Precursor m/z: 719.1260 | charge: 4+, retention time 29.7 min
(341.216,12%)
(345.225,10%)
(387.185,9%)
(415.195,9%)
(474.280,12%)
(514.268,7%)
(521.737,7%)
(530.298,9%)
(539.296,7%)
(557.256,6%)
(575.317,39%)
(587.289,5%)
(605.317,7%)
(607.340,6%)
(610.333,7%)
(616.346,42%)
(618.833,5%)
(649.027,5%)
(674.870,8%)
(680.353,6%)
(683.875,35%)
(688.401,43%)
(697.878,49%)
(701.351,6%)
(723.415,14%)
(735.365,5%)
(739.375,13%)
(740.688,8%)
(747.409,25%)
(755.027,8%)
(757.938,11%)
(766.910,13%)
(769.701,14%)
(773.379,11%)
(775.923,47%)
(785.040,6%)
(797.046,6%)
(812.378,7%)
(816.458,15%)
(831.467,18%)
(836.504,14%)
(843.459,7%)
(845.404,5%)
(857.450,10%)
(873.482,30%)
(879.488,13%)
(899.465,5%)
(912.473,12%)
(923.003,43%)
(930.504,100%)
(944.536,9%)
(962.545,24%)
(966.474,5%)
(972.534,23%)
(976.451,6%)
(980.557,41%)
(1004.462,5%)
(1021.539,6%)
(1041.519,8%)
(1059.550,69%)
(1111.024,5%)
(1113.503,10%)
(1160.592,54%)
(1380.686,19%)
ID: HTVSK[Carbamidomethyl]LIGSPPGYVGYTEGGQLTEAVR 45%; alternatively H[Carbamidomethyl]TVSKLIGSPPGYVGYTEGGQLTEAVR 20%
Localization is not certain.
Assignments for the leading candidate:
y3 345.23
int PPGYV 514.27
b10-H2O^2 530.30
y5 575.32
b12-H2O^2 607.34
b5 610.33
b12^2 616.35
y6 688.40
b13^2 697.88
b6 723.42
b14^2 747.41
b15^2 775.92
y7 816.46
b7 836.50
b16^2 857.45
y8 873.48
b17-NH3^2 899.47
y9 930.50
b9-H2O 962.55
b9 980.56
y10 1059.55
y11 1160.59
y13 1380.69

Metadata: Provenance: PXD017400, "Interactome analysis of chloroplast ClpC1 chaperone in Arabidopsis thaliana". Material from Arabidopsis thaliana was analysed. Experimental condition: material: rosette leaf, StrepTactin affinity eluate. Enzyme used for proteolysis: trypsin. The instrument in this experiment was Q Exactive.